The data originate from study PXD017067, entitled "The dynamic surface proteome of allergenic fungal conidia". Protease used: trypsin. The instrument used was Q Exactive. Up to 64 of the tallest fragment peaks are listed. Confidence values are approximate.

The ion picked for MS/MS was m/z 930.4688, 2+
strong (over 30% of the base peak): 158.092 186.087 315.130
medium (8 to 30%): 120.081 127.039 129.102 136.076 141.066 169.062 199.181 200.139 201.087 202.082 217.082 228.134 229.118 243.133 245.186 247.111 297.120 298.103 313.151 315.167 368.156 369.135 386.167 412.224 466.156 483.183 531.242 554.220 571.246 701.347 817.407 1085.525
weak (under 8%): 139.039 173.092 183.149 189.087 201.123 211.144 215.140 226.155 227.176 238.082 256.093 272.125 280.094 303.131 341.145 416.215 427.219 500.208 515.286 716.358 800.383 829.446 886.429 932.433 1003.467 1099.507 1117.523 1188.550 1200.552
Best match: NAEANADTKGLDTSNLII
Assignment confidence: fairly high
Molecular formula: C77H130N22O31; Calculated mass: 1858.9272 Da; Precursor error: -2.3 ppm; Intensity explained: 63%; Measured neutral mass: 1858.923 Da; Order taken from the database: N1-A2, D7-L11, T13-L16
Marked peaks: 186.087 [b2], 315.130 [b3], 158.092 [a2], 386.167 [b4], 169.062 [b2-NH3], 297.120 [b3-H2O], 298.103 [b3-NH3], 571.246 [b6], 245.186 [y2], 202.082 [internal SN], 554.220 [b6-NH3], 201.087 [internal AE], 228.134 [internal NL], 217.082 [internal DT], 483.183 [b5-NH3], 315.167 [internal SNL], 200.139 [internal NL-CO], 229.118 [internal LD], 1085.525 [b11], 368.156 [b4-H2O], 227.176 [y2-H2O], 272.125 [internal AEA], 500.208 [b5], 303.131 [internal TSN], 201.123 [internal LD-CO], 1200.552 [b12], 173.092 [internal AE-CO], 416.215 [internal ADTK], 189.087 [internal TS]